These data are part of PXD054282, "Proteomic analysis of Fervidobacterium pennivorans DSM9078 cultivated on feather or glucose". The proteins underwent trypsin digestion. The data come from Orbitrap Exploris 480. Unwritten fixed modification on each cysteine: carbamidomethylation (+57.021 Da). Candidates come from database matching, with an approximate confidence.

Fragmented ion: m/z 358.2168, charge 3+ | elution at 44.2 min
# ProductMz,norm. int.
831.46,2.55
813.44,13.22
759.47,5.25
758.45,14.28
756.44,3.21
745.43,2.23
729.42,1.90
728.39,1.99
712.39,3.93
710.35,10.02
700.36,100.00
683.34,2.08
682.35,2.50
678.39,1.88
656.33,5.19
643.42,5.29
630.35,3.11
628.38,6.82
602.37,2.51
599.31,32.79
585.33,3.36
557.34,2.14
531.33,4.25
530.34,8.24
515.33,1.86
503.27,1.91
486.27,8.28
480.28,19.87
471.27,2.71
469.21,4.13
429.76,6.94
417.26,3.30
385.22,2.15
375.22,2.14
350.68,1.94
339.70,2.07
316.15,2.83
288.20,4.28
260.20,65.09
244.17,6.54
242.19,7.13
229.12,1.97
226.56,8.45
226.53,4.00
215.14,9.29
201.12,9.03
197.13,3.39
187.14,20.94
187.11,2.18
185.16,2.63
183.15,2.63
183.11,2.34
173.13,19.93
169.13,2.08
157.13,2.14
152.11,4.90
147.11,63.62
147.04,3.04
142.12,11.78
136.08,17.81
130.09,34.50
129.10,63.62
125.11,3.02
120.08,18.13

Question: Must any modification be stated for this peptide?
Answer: Negative.

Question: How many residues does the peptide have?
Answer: Number of residues: 9.

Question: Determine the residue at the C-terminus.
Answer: Lysine, symbol K.

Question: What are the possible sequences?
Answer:
  LTIRDVDLK - 0.99

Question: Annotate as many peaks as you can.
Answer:
| m/z | ion |
|---|---|
| 147.11 | y(1) |
| 260.20 | y(2) |
| 375.22 | y(3) |
| 745.43 | y(6) |
| 429.76 | y(7)²⁺ |
| 480.28 | y(8)²⁺ |
| 215.14 | b(2) |
| 813.44 | b(7) |
| 129.10 | y(1)-H2O |
| 130.09 | y(1)-NH3 |
| 242.19 | y(2)-H2O |
| 728.39 | y(6)-NH3 |
| 197.13 | b(2)-H2O |
| 187.14 | a(2) |
| 385.22 | int. IRD |

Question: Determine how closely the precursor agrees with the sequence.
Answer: Since the calculated m/z is 358.2169, the error works out to -0.2 ppm.

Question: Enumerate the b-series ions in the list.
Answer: b2 and b7.

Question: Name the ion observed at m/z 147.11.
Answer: Peak m/z 147.11 -> y(1): the last residue (K), charge 1+.

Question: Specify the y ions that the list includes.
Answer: y1, y2, y3, y6, y7 and y8.